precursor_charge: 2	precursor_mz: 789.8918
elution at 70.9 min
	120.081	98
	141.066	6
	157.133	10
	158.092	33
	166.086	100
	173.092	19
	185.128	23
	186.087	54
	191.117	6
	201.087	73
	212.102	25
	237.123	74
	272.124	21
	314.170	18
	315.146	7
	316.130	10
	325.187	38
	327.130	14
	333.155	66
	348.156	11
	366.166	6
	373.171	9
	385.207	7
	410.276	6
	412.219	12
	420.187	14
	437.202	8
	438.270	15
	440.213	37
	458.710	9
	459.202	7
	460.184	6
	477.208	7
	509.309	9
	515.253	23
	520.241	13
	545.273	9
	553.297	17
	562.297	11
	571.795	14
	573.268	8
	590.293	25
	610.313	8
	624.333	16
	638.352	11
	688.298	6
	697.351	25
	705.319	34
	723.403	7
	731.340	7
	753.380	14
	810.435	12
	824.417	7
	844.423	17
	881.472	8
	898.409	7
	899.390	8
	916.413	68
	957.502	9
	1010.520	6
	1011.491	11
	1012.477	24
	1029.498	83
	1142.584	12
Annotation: [(166.086, "y1+ +F"), (237.123, "y2+ +A"), (366.166, "y3+ +E"), (437.202, "y4+ +A"), (186.087, "b2+ +NA"), (333.155, "b3+ +F"), (420.187, "b4+ +S"), (477.208, "b5+ +G"), (590.293, "b6+ +I"), (705.319, "b7+ +D"), (916.413, "b9+ +PN"), (1029.498, "b10+ +I"), (1142.584, "b11+ +I"), (348.156, "y3-H2O+"), (315.146, "b3-H2O+"), (316.130, "b3-NH3+"), (459.202, "b5-H2O+"), (460.184, "b5-NH3+"), (573.268, "b6-NH3+"), (688.298, "b7-NH3+"), (898.409, "b9-H2O+"), (899.390, "b9-NH3+"), (1011.491, "b10-H2O+"), (1012.477, "b10-NH3+"), (158.092, "a2+"), (562.297, "a6+"), (157.133, "int IA-CO"), (173.092, "int AE-CO"), (185.128, "int IA"), (201.087, "int AE"), (212.102, "int PN"), (272.124, "int AEA"), (314.170, "int IAE"), (325.187, "int PNI"), (327.130, "int DPN"), (373.171, "int SGID"), (385.207, "int IAEA"), (438.270, "int PNII"), (440.213, "int IDPN"), (509.309, "int PNIIA"), (638.352, "int PNIIAE"), (120.081, "imm. F")]
Sequence: NAFSGIDPNIIAEAF
Est. probability: 99%
Chemical formula: C72H107N17O23
Theoretical neutral mass: 1577.7726 Da
Share of listed intensity explained: 82%
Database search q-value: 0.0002
Protein match: 11S globulin (BnaC08g43570D, A0A078FAN5)
Protein positions: 209-223
Observed mass: 1577.769 Da
Peptide ends: one end was not made by the enzyme
Residues the ladder does not order: N1-A2, P8-N9

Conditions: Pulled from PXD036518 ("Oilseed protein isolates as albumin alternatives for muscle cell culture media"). Recorded for this sample: organism: Brassica napus; material: rapeseed protein isolate; extract: alkaline extraction, acid precipitation, soluble at pH 7.2, ultrafiltration 3 kDa. Peptides were produced with trypsin as the protease. The mass spectrometer used was Orbitrap Exploris 480, with HCD as the fragmentation method.